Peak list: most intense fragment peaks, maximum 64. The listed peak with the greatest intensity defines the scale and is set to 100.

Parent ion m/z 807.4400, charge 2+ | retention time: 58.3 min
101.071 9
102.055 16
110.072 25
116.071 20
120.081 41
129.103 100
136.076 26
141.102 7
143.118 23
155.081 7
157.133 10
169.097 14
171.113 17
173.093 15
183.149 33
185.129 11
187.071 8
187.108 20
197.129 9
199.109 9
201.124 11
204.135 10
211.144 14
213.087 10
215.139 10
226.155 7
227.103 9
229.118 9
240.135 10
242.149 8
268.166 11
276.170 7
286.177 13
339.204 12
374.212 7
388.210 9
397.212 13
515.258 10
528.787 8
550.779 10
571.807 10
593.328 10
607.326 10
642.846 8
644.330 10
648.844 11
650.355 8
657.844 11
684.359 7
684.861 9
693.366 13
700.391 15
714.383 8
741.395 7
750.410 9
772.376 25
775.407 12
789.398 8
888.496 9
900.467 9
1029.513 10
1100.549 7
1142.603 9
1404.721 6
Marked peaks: {"y1 +P": 116.071, "y2 +A": 187.108, "b2 +GI": 171.113, "b3 +A": 242.149, "b6 +DRM": 644.330, "b7 +Q": 772.376, "b8 +K": 900.467, "b9 +E": 1029.513, "b9^2": 515.258, "b10 +I": 1142.603, "b10^2": 571.807, "b12^2 +TA": 657.844, "b13^2 +L": 714.383, "y2-H2O": 169.097, "b12-H2O^2": 648.844, "b14-NH3^2": 741.395, "a2": 143.118, "ITA-H2O internal": 268.166, "ITA internal": 286.177, "immonium Q": 101.071, "immonium E": 102.055}
Putative IDs:
  GIADRMQKEITALAP	99%
Modifications: none
Monoisotopic mass: 1612.8607 Da
Precursor error: +3.0 ppm
Backbone bonds with an ion: 10 of 14
Residues whose order the peaks leave open: G1-I2, D4-M6, T11-A12

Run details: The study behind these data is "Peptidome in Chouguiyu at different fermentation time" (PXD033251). In terms of species, the sample is from Siniperca chuatsi. Sample conditions: material: fermented fish (Chouguiyu); treatment: spontaneous fermentation; time: 8 days fermentation; extract: peptide extract (0.01 M HCl, ethanol deproteinised). Keep in mind that nobody digested this sample with a protease before measuring it. MS/MS on Q Exactive HF, fragmentation by HCD.